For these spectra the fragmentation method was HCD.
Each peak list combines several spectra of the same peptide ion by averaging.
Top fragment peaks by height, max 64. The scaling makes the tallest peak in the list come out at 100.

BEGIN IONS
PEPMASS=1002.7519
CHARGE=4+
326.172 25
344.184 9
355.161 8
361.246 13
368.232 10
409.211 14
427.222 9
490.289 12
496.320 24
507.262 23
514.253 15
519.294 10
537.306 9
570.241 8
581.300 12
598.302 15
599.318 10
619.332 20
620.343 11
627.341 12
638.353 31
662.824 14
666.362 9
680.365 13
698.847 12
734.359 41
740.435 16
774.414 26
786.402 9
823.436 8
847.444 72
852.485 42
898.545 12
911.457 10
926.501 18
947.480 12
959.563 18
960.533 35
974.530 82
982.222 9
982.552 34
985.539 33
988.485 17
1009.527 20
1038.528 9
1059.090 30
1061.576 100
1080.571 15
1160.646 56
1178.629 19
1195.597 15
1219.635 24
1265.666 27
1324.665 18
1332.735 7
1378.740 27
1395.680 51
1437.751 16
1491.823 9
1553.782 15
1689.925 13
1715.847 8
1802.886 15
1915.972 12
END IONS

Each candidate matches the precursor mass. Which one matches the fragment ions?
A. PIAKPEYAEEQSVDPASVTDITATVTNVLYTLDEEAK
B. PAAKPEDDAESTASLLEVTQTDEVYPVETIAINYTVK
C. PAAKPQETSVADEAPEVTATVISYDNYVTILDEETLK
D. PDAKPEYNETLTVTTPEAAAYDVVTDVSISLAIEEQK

Option C, PAAKPQETSVADEAPEVTATVISYDNYVTILDEETLK.

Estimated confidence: 0.99
Ion assignments: [(326.172, "internal-PEV"), (344.184, "internal-ETL"), (355.161, "internal-PQE"), (361.246, "y3"), (368.232, "b4"), (427.222, "internal-PEVT"), (490.289, "y4"), (598.302, "b12(2+)"), (619.332, "y5"), (620.343, "y5 iso1"), (662.824, "b13(2+)"), (734.359, "y6"), (823.436, "b8"), (847.444, "y7"), (911.457, "b18(2+)"), (960.533, "y8"), (988.485, "b20-H2O(2+)"), (1009.527, "b10"), (1038.528, "b21-NH3(2+)"), (1061.576, "y9"), (1080.571, "b11"), (1160.646, "y10"), (1195.597, "b12"), (1395.680, "b14"), (1437.751, "y12"), (1715.847, "y14"), (1802.886, "y15"), (1915.972, "y16")]